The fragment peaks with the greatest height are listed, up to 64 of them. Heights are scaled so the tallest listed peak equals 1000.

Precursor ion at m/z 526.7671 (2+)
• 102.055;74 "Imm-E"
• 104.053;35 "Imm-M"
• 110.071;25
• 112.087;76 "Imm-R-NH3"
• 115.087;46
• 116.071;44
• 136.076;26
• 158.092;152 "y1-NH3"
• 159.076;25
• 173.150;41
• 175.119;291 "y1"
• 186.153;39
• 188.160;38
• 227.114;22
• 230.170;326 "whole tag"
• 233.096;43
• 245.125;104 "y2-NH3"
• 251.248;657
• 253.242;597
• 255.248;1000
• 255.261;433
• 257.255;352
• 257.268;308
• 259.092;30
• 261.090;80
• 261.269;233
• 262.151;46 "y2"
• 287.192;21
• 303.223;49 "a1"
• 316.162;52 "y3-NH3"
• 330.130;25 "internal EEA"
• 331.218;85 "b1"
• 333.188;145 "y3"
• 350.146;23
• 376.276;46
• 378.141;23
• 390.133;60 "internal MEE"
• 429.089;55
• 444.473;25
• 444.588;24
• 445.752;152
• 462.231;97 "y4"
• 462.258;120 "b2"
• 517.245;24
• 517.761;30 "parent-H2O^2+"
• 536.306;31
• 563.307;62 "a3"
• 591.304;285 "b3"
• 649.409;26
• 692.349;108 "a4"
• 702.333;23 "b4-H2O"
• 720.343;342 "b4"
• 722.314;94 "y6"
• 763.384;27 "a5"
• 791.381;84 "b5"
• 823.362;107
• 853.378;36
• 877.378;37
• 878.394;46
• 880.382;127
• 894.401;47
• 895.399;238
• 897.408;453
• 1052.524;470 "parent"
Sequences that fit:
1. (tmt)-TMEEASR (0.99)
Modifications: a TMT 6/10/11-plex tag on the N-terminus
Elemental formula: C39[13C]4H74N11[15N]O16S
Precursor error: +2.4 ppm
Intensity explained: 37%
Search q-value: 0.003
Protein: Glycylpeptide N-tetradecanoyltransferase (A0A3Q2GIU9)
Residues: 96-102
Protein's organism: Cyprinodon variegatus
Observed mass: 1051.520 Da

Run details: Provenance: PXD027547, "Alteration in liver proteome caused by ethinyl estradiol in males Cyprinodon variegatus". The sample comes from Cyprinodon variegatus. Sample details: run type: fraction series; material: liver; sex: male; TMT mix: 5 ethinyl estradiol 100 ng/L pools and 5 solvent control (DMSO) pools; time: 7 days exposure. Digest: trypsin. Which instrument? LTQ Orbitrap Elite.